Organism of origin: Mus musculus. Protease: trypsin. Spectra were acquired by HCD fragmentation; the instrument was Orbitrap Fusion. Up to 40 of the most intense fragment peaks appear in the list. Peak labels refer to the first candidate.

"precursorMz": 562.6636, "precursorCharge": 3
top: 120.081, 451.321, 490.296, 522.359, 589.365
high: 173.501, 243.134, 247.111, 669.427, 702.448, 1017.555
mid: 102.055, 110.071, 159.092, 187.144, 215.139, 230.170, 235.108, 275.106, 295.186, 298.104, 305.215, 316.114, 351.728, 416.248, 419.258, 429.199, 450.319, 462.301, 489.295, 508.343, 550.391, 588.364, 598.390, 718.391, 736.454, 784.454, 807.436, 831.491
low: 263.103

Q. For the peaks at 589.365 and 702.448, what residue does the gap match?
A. The separation is 113.083, consistent with leucine or isoleucine (L/I) at residue mass 113.084.

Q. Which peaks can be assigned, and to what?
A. y1 (451.321); y2 (522.359); y3 (669.427); y4 (784.454); b1 (419.258); b2 (490.296); b3 (589.365); b4 (702.448); b5 (831.491); b7 (1017.555); a2 (462.301); internal LE-CO (215.139); internal DF-CO (235.108); internal LE (243.134); internal DF (263.103); internal EAD-H2O (298.104); internal EAD (316.114); internal LEAD (429.199); immonium E (102.055); immonium F (120.081); whole tag (305.215)

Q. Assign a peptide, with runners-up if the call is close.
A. (tmtpro)-NAVLEADFAK(tmtpro)
Assignment confidence: 0.99